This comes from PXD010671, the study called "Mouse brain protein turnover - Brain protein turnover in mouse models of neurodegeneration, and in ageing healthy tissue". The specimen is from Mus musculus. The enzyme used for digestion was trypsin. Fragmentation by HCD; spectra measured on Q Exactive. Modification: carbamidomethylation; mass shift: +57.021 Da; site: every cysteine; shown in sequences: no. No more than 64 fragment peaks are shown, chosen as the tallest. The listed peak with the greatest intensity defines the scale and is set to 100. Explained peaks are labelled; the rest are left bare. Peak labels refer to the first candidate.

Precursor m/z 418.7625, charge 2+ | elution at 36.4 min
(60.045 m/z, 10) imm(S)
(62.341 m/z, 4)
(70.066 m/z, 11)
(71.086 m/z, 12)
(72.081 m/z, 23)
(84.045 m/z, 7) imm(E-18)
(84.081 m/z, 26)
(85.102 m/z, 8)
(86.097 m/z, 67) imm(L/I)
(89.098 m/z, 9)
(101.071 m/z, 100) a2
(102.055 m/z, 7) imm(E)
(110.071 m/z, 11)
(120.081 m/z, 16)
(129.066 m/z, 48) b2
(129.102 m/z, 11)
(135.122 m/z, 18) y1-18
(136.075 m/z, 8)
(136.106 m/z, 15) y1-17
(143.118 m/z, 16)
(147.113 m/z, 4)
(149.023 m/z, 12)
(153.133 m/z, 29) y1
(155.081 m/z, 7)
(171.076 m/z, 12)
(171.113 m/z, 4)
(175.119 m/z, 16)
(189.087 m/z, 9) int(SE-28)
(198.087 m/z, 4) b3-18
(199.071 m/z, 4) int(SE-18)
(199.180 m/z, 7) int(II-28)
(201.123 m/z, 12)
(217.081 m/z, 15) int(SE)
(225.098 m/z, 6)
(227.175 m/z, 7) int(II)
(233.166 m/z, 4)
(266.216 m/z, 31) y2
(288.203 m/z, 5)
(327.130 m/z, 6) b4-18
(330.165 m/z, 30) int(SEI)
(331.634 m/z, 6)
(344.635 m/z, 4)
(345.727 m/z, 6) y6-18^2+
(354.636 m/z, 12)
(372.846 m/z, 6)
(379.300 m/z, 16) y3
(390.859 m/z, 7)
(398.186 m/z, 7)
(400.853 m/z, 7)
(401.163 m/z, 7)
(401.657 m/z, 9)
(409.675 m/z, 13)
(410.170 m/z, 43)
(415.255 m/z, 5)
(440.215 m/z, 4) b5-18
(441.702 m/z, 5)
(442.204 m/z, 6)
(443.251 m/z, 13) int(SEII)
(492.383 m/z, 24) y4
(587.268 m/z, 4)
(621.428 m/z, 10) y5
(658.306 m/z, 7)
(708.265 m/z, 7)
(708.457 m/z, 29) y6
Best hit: GASEIILK[Label:13C(6)]
Assignment confidence: tentative
Alternatives: GASEILLK[Label:13C(6)] - tentative
These differ only by I and L, which have the same mass.
Measured neutral mass: 835.510 Da